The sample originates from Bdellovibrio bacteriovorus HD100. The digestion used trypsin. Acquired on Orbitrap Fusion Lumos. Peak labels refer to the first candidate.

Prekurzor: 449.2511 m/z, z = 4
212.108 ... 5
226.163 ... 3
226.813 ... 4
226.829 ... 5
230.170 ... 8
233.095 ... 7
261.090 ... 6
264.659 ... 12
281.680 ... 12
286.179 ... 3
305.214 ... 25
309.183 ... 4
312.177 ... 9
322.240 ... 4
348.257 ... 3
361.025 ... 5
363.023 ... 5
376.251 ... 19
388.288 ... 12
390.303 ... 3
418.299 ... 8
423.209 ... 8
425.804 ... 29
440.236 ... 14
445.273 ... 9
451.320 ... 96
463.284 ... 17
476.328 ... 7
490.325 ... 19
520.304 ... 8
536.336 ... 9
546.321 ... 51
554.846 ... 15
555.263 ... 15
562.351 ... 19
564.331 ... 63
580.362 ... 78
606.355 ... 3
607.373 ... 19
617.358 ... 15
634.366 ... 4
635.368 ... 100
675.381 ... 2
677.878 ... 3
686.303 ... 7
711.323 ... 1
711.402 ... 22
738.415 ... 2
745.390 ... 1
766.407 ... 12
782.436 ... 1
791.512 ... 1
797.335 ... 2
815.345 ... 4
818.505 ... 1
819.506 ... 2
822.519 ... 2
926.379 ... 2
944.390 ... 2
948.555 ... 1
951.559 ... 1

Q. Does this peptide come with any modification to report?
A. Yes. Mods: a TMTpro tag on the N-terminus and a TMTpro tag on K2.

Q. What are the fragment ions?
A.
- y(2), 312.177
- y(3), 440.236
- y(4), 555.263
- y(5), 686.303
- y(6), 815.345
- y(7), 944.390
- b(1), 418.299
- b(2) 2+, 425.804
- b(3) 2+, 490.325
- b(4) 2+, 554.846
- b(6) 2+, 677.878
- y(3)-NH3, 423.209
- y(3)-NH3 2+, 212.108
- y(6)-H2O, 797.335
- y(7)-H2O, 926.379
- a(1), 390.303
- whole tag, 305.214

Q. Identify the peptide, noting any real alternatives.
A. [+304.2071]-IK[+304.2071]EEMDQHR (99%)
Looks chimeric with: [+304.2071]-ASTAMEK[+304.2071] (3+, m/z 449.26): y(1) 451.320, b(2) 463.284, b(3) 564.331, y(2) 580.362, b(4) 635.368, y(3) 711.402, b(5) 766.407, y(4) 782.436